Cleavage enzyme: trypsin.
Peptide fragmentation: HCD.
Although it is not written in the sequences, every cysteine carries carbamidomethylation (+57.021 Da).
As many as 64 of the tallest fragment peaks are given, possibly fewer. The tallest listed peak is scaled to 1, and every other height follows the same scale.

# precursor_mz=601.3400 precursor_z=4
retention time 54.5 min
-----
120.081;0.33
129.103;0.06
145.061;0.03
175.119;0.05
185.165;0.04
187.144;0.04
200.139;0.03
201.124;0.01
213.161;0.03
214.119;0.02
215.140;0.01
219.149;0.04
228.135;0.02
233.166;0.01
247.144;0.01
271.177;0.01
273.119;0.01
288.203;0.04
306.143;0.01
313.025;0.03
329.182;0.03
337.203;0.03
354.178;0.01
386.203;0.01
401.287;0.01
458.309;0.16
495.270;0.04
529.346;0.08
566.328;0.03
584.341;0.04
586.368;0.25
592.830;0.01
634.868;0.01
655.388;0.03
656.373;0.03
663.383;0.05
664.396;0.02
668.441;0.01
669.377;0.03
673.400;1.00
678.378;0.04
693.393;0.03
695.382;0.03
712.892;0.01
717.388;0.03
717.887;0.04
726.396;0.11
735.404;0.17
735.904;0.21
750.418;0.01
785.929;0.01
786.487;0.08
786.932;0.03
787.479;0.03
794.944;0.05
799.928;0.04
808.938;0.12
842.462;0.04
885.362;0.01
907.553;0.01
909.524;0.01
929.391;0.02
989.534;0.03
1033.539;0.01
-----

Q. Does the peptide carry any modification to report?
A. None.

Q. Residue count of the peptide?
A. The peptide is 22 residues long.

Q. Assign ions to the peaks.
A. 175.119 = y1, 288.203 = y2, 401.287 = y3, 458.309 = y4, 529.346 = y5, 586.368 = y6, 673.400 = y7, 337.203 = y7++, 786.487 = y8, 584.341 = b5, 634.868 = b11++, 678.378 = b12++, 735.404 = b13++, 808.938 = b14++, 271.177 = y2-NH3, 655.388 = y7-H2O, 656.373 = y7-NH3, 354.178 = b3-H2O, 566.328 = b5-H2O, 669.377 = b12-H2O++, 726.396 = b13-H2O++, 799.928 = b14-H2O++, 145.061 = internal-SG, 185.165 = internal-VL-CO, 187.144 = internal-TL-CO, 200.139 = internal-LN-CO, 201.124 = internal-IS, 213.161 = internal-VL, 214.119 = internal-NV, 215.140 = internal-TL, 228.135 = internal-LN, 273.119 = internal-SGAG, 329.182 = internal-TLN, 120.081 = imm F, 735.904 = b13++ isotope

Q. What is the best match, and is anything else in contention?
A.
1) ENKVLKTLNVESNFISGAGILR: high

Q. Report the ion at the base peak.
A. You are looking at y7 at m/z 673.400, which corresponds to the last 7 residues (SGAGILR), charge 1+.

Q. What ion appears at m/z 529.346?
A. The peak at m/z 529.346 is y5: the last 5 residues (AGILR), charge 1+.

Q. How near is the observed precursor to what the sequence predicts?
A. Since the calculated m/z is 601.3405, the error works out to -0.8 ppm.